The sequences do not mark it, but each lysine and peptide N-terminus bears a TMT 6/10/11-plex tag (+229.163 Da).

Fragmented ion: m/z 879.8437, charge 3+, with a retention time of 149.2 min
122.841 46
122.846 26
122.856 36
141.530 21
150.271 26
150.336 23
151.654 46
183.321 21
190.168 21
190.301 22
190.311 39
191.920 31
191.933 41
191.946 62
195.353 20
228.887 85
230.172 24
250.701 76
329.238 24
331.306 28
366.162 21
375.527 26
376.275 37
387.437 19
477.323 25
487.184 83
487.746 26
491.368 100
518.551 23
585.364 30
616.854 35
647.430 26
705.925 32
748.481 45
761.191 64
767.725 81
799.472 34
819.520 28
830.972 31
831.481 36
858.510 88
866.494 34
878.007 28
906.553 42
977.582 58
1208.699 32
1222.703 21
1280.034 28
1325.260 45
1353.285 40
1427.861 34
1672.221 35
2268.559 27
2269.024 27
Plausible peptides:
1) M[Oxidation]ANKAELIESVASATGLTK	highly likely, 90%
Mods: oxidation on M1
Calculated mass: 2636.5027 Da
Share of listed intensity explained: 23%
Bond coverage: 8 of 18
Organism: Lacticaseibacillus rhamnosus
Residues whose order the peaks leave open: M1-L7, I8-V11, G16-L17
Ion assignments: 376.275 = y1 | 477.323 = y2 | 647.430 = y4 | 748.481 = y5 | 819.520 = y6 | 906.553 = y7 | 977.582 = y8 | 616.854 = b7^2 | 830.972 = b11^2 | 866.494 = b12^2 | 858.510 = prec-CH4SO^3 | 230.172 = tag ion

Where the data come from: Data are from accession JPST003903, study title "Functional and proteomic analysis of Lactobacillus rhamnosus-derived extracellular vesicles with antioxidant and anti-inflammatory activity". The sample comes from Lacticaseibacillus rhamnosus. Vesicles lysed in 8 M urea, reduced with DTT, alkylated with iodoacetamide, trypsin digested, C18 desalted, TMT 6-plex labelled and pooled; nano-LC on PepMap C18 50 cm, 180 min gradient, Orbitrap Exploris 480. Sample conditions: strain: BS-Pro-8 (KCTC 15876BP); material: bacterial vesicles (extracellular vesicles and cell-derived vesicles, pooled); method: TMT 6-plex, nano-LC C18, Orbitrap Exploris 480; tmt channels: extracellular vesicles and cell-derived vesicles. Digest: trypsin. Fragmentation = HCD.